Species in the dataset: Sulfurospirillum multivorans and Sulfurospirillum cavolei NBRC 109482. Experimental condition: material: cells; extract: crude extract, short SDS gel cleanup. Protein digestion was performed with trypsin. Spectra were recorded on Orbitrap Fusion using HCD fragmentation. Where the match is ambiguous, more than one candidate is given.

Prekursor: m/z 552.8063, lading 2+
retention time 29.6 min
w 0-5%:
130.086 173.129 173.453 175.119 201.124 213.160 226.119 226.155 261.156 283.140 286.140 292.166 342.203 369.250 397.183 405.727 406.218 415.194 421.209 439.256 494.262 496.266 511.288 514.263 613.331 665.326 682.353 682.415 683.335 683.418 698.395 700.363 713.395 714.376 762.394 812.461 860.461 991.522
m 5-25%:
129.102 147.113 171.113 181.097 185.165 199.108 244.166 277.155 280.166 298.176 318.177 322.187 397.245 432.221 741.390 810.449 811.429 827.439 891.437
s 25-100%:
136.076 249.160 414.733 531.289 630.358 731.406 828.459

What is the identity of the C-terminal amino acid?
It is lysine (K).

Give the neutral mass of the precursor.
Applying (m/z − 1.00728) × 2 yields 1103.598 Da.

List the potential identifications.
LYPTVVNGNK, probability 99%

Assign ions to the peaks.
y1 (147.113) | y2 (261.156) | y3 (318.177) | y4 (432.221) | y5 (531.289) | y6 (630.358) | y7 (731.406) | y8 (828.459) | y8++ (414.733) | y9 (991.522) | y9++ (496.266) | b2 (277.155) | y1-H2O (129.102) | y1-NH3 (130.086) | y4-NH3 (415.194) | y5-NH3 (514.263) | y6-NH3 (613.331) | y7-H2O (713.395) | y7-NH3 (714.376) | y8-H2O (810.449) | y8-NH3 (811.429) | y8-H2O++ (405.727) | y8-NH3++ (406.218) | b8-NH3 (827.439) | a2 (249.160) | int(PT-CO) (171.113) | int(TV-CO) (173.129) | int(PT-H2O) (181.097) | int(PT) (199.108) | int(TV) (201.124) | int(PTV-H2O) (280.166) | int(PTV) (298.176) | int(PTVV) (397.245) | int(PTVVN) (511.288) | Y immonium (136.076)

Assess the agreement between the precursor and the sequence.
We calculate m/z 552.8060, so the error is +0.5 ppm.

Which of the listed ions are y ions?
y1, y2, y3, y4, y5, y6, y7, y8 and y9.